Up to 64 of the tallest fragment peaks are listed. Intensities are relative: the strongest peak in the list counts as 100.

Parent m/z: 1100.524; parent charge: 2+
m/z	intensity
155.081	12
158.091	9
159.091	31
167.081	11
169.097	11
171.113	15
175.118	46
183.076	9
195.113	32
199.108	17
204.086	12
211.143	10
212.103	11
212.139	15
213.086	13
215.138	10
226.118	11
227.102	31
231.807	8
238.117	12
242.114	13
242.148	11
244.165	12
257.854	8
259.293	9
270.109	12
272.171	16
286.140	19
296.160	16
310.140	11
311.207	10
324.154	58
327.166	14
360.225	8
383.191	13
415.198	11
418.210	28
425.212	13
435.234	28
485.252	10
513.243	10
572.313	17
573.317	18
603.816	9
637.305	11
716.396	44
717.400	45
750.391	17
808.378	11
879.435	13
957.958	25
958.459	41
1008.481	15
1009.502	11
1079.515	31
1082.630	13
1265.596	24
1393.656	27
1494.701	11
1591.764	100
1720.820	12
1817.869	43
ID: IGDPPEPTGAWAEEIMAPYR (confidence 0.99)
Calculated monoisotopic mass: 2199.0307 Da | Bond coverage: 15 of 19 | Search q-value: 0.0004 | Protein's organism: Chlamydomonas reinhardtii
Fragment assignments: {"y(14)": 1591.764, "internal PPE": 324.154, "y(1)": 175.118, "y(16)": 1817.869, "y(17)(2+) M+1": 958.459, "internal PP": 195.113, "y(9)": 1079.515, "internal PE": 227.102, "immonium W": 159.091, "y(3)": 435.234, "y(3)-NH3": 418.210, "y(12)": 1393.656, "y(17)(2+)": 957.958, "y(10)": 1265.596, "b(3)": 286.140, "y(6)": 750.391, "internal PT": 199.108, "y(8)": 1008.481, "b(2)": 171.113, "internal PTGA": 327.166, "y(7)": 879.435, "internal DP": 213.086, "b(4)": 383.191, "y(15)": 1720.820, "internal GDP": 270.109, "internal AP": 169.097, "y(5)": 637.305, "y(13)": 1494.701, "internal DPP": 310.140, "internal PTGAW": 513.243, "y(1)-NH3": 158.091}

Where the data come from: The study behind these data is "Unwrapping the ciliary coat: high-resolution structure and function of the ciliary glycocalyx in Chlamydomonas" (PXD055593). Material from Chlamydomonas reinhardtii was analysed. Proteolytic enzyme: trypsin. The measurements used Q Exactive HF as the mass spectrometer and HCD for fragmentation.